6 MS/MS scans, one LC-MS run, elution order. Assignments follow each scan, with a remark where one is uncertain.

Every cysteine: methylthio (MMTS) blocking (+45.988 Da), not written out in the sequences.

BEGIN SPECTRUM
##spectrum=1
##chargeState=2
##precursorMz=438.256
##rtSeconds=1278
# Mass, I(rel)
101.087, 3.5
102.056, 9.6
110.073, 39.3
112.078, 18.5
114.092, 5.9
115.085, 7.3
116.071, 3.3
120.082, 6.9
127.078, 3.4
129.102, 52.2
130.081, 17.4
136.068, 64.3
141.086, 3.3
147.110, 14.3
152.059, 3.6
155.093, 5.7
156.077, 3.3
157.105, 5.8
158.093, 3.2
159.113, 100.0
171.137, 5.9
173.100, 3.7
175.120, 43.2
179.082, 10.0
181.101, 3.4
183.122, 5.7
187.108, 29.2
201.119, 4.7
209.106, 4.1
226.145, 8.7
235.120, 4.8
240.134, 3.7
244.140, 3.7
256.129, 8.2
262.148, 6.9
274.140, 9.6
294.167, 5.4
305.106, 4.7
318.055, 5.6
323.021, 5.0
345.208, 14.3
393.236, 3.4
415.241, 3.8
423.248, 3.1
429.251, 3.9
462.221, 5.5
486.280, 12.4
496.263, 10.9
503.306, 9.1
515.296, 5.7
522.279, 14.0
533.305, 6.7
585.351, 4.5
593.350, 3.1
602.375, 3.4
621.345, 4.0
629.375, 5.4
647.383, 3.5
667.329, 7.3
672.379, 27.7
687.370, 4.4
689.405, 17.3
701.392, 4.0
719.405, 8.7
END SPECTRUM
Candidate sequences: unassigned

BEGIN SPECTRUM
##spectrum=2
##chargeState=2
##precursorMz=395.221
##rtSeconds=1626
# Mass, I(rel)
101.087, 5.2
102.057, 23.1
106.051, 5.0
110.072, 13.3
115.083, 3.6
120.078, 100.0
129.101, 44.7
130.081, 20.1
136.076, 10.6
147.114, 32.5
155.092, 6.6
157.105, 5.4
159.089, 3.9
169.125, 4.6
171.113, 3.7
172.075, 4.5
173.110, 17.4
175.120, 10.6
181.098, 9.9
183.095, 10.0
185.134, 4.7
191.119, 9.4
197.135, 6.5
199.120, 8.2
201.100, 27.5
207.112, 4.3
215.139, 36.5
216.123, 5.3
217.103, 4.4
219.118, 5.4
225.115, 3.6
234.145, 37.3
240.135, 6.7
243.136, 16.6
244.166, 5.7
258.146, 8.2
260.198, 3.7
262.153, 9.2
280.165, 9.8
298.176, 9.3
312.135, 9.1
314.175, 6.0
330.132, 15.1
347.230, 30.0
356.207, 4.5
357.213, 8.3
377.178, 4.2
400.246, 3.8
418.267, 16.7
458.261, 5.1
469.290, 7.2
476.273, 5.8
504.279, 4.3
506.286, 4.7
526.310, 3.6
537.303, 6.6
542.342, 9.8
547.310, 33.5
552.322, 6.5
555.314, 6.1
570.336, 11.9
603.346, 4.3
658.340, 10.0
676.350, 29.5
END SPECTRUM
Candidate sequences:
1) IEAELSK [good, 90%]
Ion assignments:
- 102.057: imm(E)
- 129.101: y1-H2O
- 147.114: y1
- 215.139: a2
- 234.145: y2
- 243.136: b2
- 314.175: b3
- 330.132: int EAE
- 347.230: y3
- 458.261: y4-H2O
- 476.273: y4
- 547.310: y5
- 658.340: y6-H2O
- 676.350: y6

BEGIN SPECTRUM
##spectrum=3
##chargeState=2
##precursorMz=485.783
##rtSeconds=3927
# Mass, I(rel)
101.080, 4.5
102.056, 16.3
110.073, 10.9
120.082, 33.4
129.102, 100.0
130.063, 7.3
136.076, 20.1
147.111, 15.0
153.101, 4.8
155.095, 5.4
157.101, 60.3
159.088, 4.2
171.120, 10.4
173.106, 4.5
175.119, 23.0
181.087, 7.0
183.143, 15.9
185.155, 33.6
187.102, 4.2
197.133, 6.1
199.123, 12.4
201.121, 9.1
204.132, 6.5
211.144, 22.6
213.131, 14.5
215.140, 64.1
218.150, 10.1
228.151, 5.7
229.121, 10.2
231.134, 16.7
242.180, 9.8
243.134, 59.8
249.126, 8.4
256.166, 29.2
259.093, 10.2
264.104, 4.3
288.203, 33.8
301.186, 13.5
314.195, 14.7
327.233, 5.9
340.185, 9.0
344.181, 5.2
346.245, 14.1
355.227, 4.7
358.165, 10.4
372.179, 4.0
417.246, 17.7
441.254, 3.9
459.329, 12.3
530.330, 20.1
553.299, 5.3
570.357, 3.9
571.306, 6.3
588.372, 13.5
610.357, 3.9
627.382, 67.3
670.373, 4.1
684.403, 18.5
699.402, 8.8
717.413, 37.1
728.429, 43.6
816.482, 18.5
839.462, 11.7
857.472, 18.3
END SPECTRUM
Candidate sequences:
1) IETPIELR [firm, 99%]
Ion assignments:
- 102.056: imm(E)
- 175.119: y1
- 215.140: a2
- 243.134: b2
- 288.203: y2
- 314.195: y5^2
- 340.185: int PIE
- 344.181: b3
- 417.246: y3
- 530.330: y4
- 610.357: y5-NH3
- 627.382: y5
- 728.429: y6
- 839.462: y7-H2O
- 857.472: y7

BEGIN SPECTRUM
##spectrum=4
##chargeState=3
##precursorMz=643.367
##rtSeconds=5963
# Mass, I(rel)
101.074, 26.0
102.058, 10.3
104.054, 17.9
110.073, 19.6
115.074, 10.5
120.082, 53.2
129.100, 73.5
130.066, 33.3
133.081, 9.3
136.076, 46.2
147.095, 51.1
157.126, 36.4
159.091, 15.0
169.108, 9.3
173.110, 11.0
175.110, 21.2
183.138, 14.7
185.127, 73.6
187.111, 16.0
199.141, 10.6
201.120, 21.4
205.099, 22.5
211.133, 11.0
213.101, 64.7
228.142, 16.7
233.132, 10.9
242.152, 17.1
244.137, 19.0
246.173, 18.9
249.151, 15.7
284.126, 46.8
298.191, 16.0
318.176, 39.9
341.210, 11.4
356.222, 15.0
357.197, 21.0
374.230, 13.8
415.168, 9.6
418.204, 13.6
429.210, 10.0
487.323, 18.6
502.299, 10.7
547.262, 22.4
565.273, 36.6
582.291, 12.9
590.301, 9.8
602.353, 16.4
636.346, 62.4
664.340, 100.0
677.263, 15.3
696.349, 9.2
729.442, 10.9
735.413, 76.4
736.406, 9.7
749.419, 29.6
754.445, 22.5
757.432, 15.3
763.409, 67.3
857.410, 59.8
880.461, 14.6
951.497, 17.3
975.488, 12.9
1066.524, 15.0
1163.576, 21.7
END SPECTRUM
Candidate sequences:
1) LALVKDNPLDISFKQVQ [tentative, 45%]
Ion assignments:
- 120.082: imm(F)
- 185.127: b2
- 502.299: y4
- 636.346: y11-NH3^2
- 736.406: y6
- 754.445: b7

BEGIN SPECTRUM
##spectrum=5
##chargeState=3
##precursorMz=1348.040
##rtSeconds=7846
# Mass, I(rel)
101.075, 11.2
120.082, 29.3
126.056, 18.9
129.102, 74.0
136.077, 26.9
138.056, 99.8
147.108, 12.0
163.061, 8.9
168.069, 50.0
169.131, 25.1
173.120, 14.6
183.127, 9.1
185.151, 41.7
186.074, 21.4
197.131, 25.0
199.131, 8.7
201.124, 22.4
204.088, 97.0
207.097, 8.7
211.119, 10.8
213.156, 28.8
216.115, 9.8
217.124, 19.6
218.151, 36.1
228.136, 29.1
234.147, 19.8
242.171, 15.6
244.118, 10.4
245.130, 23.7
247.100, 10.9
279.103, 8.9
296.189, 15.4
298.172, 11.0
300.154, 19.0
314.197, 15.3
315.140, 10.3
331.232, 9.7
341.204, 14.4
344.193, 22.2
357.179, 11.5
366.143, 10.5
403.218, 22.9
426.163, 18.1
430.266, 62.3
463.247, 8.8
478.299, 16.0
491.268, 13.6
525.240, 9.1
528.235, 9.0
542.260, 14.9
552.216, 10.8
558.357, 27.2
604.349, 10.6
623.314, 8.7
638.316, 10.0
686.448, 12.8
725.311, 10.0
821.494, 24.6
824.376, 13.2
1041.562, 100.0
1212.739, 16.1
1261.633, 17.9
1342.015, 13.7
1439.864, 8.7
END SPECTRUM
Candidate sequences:
1) VQENALTGTTTKADDASEANMELLVQVGENLLKKPVSK [tentative, 60%]
Ion assignments:
- 129.102: y1-H2O
- 228.136: b2
- 234.147: y2
- 357.179: b3
- 430.266: y4
- 525.240: b5-NH3
- 542.260: b5
- 558.357: y5
- 638.316: b6-NH3
- 1212.739: y11
- 1439.864: y13

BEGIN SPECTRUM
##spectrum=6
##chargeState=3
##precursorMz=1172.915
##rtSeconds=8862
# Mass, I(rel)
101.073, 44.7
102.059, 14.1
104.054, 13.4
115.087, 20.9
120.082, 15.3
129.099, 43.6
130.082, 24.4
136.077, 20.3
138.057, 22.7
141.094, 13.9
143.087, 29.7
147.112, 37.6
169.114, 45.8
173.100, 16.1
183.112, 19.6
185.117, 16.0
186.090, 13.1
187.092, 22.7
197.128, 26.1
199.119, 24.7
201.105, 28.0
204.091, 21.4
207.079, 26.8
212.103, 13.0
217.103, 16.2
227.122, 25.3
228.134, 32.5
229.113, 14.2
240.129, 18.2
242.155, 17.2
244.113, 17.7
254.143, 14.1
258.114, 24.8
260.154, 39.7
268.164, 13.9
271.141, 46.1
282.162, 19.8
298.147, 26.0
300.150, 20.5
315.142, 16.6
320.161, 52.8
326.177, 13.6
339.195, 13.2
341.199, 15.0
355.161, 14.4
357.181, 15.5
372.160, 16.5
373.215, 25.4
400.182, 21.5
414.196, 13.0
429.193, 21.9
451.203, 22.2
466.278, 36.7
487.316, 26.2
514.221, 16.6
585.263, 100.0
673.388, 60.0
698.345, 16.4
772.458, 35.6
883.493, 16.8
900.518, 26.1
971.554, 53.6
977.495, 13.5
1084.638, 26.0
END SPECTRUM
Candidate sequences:
1) VQENPLTGTTTKADDASEANM[Oxidation]ELLAQVGENLLK [good, 90%]
Ion assignments:
- 104.054: imm(M)
- 147.112: y1
- 228.134: b2
- 357.181: b3
- 400.182: int VGEN
- 414.196: int QVGE
- 673.388: y6
- 772.458: y7
- 883.493: y8-NH3
- 900.518: y8
- 971.554: y9
- 1084.638: y10

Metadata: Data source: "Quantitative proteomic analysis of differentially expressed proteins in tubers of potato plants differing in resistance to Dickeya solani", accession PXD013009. The sample originates from Solanum tuberosum. Conditions of this sample: material: tuber tissue. Enzymatic digestion was performed using trypsin. Acquisition instrument: Q Exactive.